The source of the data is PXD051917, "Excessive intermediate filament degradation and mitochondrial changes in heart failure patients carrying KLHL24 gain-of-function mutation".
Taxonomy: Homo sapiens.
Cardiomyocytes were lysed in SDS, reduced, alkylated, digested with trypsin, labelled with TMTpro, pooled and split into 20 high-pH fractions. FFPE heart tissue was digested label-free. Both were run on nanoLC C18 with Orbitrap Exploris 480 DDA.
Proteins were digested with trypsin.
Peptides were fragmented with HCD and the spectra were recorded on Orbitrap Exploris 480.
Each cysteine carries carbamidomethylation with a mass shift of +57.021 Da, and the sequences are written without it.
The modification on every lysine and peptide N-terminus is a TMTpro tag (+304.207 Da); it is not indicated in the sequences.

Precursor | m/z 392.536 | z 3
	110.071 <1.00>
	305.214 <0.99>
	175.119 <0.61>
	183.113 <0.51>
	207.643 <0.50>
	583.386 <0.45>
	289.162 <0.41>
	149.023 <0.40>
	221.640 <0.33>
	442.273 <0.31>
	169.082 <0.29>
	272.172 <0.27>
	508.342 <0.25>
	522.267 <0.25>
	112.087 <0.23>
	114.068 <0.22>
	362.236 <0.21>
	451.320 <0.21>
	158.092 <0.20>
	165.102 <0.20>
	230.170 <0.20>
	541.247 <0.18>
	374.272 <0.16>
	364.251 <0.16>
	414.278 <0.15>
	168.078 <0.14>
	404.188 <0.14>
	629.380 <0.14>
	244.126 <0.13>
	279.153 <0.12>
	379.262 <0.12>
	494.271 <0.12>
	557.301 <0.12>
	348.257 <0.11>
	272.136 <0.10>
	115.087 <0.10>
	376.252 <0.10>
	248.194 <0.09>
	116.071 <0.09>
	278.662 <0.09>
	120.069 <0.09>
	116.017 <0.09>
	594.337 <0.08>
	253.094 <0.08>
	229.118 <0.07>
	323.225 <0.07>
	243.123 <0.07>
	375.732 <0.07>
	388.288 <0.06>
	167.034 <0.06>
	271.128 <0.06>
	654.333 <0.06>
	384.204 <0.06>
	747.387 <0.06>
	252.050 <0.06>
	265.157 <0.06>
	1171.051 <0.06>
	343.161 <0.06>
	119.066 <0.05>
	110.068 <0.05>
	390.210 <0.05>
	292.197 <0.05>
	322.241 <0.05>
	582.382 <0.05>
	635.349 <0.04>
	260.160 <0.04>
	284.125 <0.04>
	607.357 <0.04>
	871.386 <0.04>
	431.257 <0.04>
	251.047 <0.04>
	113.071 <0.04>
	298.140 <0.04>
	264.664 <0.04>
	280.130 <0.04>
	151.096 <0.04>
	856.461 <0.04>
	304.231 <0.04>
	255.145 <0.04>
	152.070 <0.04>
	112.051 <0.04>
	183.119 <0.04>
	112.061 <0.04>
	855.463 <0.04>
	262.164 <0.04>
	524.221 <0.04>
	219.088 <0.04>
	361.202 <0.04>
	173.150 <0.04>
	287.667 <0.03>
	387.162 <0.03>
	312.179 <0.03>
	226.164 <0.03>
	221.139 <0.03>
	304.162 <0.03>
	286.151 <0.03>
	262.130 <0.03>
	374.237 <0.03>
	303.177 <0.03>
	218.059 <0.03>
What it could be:
1. GCIHDNR: very high
Theoretical neutral mass: 1174.5838 Da | Bonds covered: 6 of 6 | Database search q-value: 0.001 | Protein: Caskin-1 (CASKIN1, Q8WXD9) | Position in protein: 322-328
Fragment assignments: imm. H 110.071, imm. R-NH3 112.087, y(1)-NH3+ 158.092, y(1)+ 175.119, y(4)++ 271.128, y(2)-NH3+ 272.136, y(2)+ 289.162, cleaved tag 305.214, b(1)+ 362.236, y(3)-NH3+ 387.162, y(3)+ 404.188, a(2)+ 494.271, b(2)+ 522.267, y(4)-NH3+ 524.221, y(4)+ 541.247, a(3)+ 607.357, b(3)+ 635.349, y(5)+ 654.333